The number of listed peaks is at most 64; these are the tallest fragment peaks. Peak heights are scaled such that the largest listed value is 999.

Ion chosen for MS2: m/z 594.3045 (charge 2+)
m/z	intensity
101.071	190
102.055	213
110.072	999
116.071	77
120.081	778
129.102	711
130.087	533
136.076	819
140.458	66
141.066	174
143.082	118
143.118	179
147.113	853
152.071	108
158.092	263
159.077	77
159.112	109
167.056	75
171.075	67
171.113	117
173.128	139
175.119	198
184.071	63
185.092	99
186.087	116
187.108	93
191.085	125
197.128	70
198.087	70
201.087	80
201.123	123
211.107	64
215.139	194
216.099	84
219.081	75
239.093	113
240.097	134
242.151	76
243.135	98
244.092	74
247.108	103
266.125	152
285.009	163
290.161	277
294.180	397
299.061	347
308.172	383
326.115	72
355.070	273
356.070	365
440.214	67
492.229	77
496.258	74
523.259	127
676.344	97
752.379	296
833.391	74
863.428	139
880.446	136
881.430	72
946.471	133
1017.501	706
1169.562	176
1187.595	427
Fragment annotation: 101.071 Q immonium, 102.055 E immonium, 110.072 H immonium, 120.081 F immonium, 129.102 y1-18, 130.087 y1-17, 143.118 a2, 147.113 y1, 171.113 b2, 173.128 internal SI-28, 198.087 internal QS-18, 201.123 internal SI, 215.139 internal IE-28, 216.099 internal QS, 243.135 internal IE, 266.125 internal HQ, 290.161 b3-18, 294.180 y2, 308.172 b3, 523.259 b5, 752.379 y6, 880.446 y7, 1017.501 y8
Match: GLHQSIEEFK (prob. 99%)
PTMs: none; Calculated mass: 1186.5982 Da; Cleavages seen: 6 of 9; Taxon: Danio rerio; Residues the ladder does not order: G1-L2, I6-E8

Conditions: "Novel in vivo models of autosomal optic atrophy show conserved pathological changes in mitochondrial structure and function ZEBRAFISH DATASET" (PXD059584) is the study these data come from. Species sampled: Danio rerio. Experimental condition: material: larval heads. Enzyme used for proteolysis: trypsin. Recorded on Q Exactive. Peaks come from MaxQuant's processed lists, in which most multiply charged fragments are given as 1+.